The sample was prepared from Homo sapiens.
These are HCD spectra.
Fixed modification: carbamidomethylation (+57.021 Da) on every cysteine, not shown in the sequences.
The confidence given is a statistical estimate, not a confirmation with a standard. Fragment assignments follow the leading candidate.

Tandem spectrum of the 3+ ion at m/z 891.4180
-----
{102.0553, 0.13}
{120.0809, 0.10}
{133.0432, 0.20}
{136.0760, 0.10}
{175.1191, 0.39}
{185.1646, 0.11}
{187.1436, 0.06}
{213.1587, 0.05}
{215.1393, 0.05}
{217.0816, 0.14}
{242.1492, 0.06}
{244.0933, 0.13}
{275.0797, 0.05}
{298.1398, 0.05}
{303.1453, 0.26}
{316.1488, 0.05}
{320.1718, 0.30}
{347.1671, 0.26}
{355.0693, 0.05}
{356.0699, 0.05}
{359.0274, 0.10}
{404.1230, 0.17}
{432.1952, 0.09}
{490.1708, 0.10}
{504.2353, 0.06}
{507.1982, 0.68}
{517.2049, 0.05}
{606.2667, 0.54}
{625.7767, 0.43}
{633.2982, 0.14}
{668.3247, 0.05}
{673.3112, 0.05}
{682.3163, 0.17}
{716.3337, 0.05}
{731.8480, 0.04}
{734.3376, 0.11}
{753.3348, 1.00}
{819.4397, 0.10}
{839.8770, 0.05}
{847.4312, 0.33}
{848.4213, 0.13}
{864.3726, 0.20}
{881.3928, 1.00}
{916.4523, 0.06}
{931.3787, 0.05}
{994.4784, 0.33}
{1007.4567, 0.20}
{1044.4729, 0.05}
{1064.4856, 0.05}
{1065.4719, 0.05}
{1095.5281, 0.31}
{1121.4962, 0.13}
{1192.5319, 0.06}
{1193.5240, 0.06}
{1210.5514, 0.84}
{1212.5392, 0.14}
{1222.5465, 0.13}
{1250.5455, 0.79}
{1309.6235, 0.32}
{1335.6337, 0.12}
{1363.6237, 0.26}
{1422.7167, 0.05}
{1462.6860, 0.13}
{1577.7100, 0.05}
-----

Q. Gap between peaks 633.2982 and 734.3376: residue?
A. Between the peaks lies a gap of 101.0394, matching threonine (T), for which the residue mass is 101.0477.

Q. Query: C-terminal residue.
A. It is arginine (R).

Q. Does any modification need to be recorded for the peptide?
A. No, none.

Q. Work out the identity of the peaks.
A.
* 175.12 = y1 +R
* 347.17 = y3 +GD
* 507.20 = y4 +C
* 606.27 = y5 +V
* 753.33 = y6 +F
* 881.39 = y7 +Q
* 994.48 = y8 +L
* 1095.53 = y9 +T
* 1210.55 = y10 +D
* 1309.62 = y11 +V
* 1422.72 = y12 +L
* 320.17 = b2 +YR
* 633.30 = b5 +PSE
* 734.34 = b6 +T
* 847.43 = b7 +L
* 1007.46 = b8 +C
* 504.24 = b8^2
* 1064.49 = b9 +G
* 1121.50 = b10 +G
* 1250.55 = b11 +E
* 625.78 = b11^2
* 1363.62 = b12 +L
* 682.32 = b12^2
* 1462.69 = b13 +V
* 731.85 = b13^2
* 1577.71 = b14 +D
* 839.88 = b15^2 +T
* 490.17 = y4-17
* 864.37 = y7-17
* 432.20 = y7-18^2
* 1192.53 = y10-18
* 1193.52 = y10-17
* 303.15 = b2-17
* 716.33 = b6-18
* 673.31 = b12-18^2
* 819.44 = a7
* 1222.55 = a11
* 1335.63 = a12
* 185.16 = LV-28 internal
* 187.14 = TL-28 internal
* 213.16 = LV internal
* 215.14 = TL internal
* 217.08 = SE internal
* 242.15 = LQ internal
* 244.09 = GGE internal
* 275.08 = CGG internal
* 298.14 = VDT-18 internal
* 316.15 = VDT internal
* 404.12 = CGGE internal
* 102.06 = imm E
* 120.08 = imm F
* 133.04 = imm C(cam)
* 136.08 = imm Y

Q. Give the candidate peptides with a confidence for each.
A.
#1 YRPSETLCGGELVDTLQFVCGDR | 99%

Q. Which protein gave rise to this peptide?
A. Insulin-like growth factor 2 (IGF2, P01344), residues 26 to 48.

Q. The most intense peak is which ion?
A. The m/z 753.3348 peak is y6, meaning the last 6 residues (FVCGDR), charge 1+.